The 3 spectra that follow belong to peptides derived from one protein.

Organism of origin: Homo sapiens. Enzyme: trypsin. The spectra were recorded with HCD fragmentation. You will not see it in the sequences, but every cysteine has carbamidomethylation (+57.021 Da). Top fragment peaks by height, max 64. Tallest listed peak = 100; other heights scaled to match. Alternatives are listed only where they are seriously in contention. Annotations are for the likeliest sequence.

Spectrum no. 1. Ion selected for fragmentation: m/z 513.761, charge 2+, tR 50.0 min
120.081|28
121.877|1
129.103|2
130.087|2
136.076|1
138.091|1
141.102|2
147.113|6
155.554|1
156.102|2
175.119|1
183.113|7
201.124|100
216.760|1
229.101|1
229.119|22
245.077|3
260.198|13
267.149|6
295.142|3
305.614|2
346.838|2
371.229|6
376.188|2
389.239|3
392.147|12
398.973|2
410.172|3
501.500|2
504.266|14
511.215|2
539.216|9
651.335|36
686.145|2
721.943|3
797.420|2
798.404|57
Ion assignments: y1 +K at 147.113 | y2 +I at 260.198 | y3 +E at 389.239 | y4 +N(+0.98) at 504.266 | y5 +F at 651.335 | y6 +F at 798.404 | b2 +DL at 229.119 | b3 +F at 376.188 | y1-18 at 129.103 | y1-17 at 130.087 | y3-18 at 371.229 | a2 at 201.124 | N(+0.98)E internal at 245.077 | FF-28 internal at 267.149 | FF internal at 295.142 | FN(+0.98)E internal at 392.147 | FFN(+0.98) internal at 410.172 | FFN(+0.98)E internal at 539.216 | F immonium at 120.081
Interpretation: DLFFN(+0.98)EIK
Assignment confidence: confident

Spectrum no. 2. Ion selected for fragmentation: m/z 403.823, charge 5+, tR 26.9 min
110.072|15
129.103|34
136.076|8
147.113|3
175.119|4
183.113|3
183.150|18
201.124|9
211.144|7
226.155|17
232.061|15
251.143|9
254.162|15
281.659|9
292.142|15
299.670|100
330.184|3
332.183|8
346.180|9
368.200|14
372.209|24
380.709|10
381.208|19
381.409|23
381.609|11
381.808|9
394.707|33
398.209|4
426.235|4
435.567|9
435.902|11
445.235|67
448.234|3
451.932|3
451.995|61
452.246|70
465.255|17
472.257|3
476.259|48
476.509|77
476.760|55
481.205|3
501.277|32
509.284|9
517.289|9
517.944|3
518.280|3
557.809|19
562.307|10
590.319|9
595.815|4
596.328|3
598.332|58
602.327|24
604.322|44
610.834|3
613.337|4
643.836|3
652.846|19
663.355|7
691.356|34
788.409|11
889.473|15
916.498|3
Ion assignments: y1 +R at 175.119 | y4 +PQT at 501.277 | y4^2 at 251.143 | y5 +P at 598.332 | y5^2 at 299.670 | y6^2 +H at 368.200 | y8 +PG at 889.473 | y8^2 at 445.235 | y9^2 +K at 509.284 | y10^2 +P at 557.809 | y10^3 at 372.209 | y15^3 at 517.944 | y17^3 +PR at 602.327 | y18^5 +P at 381.208 | b2 +LP at 211.144 | a2 at 183.150 | PGH internal at 292.142 | PRPGG internal at 465.255 | PKPGH internal at 517.289 | PPRPGG internal at 562.307 | H immonium at 110.072 | y18^5+i at 381.409 | y18^5+2i at 381.609 | y18^5+3i at 381.808 | y15^3+i at 518.280
Interpretation: LPPRPGGPEPKPGHPPQTR
Assignment confidence: confident

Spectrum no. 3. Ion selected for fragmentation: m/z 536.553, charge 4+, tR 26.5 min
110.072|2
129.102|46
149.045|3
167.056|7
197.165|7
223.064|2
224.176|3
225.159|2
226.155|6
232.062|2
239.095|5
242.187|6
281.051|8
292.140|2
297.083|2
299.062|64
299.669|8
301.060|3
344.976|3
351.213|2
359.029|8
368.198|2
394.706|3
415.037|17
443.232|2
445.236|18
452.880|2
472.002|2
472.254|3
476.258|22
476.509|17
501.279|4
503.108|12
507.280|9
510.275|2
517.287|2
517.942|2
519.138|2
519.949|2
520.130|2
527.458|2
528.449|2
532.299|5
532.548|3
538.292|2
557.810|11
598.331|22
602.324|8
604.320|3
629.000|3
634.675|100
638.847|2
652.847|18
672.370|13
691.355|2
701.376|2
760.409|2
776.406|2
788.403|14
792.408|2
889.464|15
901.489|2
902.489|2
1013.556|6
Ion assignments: y4 at 501.279 | y5 +P at 598.331 | y5^2 at 299.669 | y6^2 +H at 368.198 | y7 +G at 792.408 | y8 +P at 889.464 | y8^2 at 445.236 | y10^2 +PK at 557.810 | y15^2 at 776.406 | y15^3 at 517.942 | y17^3 +PR at 602.324 | y18^3 +P at 634.675 | y18^4 at 476.258 | y19^3 +L at 672.370 | b2 +KL at 242.187 | b2-18 at 224.176 | b2-17 at 225.159 | precursor-17^4 at 532.299 | PK internal at 226.155 | PGH internal at 292.140 | PPR internal at 351.213 | PKPGH internal at 517.287 | H immonium at 110.072 | y18^4+i at 476.509 | precursor-17^4+i at 532.548
Interpretation: KLPPRPGGPEPKPGHPPQTR
Assignment confidence: confident

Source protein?
Growth/differentiation factor 5 (GDF5, P43026).

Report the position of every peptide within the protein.
KLPPRPGGPEPKPGHPPQTR (96-115), LPPRPGGPEPKPGHPPQTR (97-115), DLFFNEIK (352-359).

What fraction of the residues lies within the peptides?
28 of 501 amino acid residues (6%).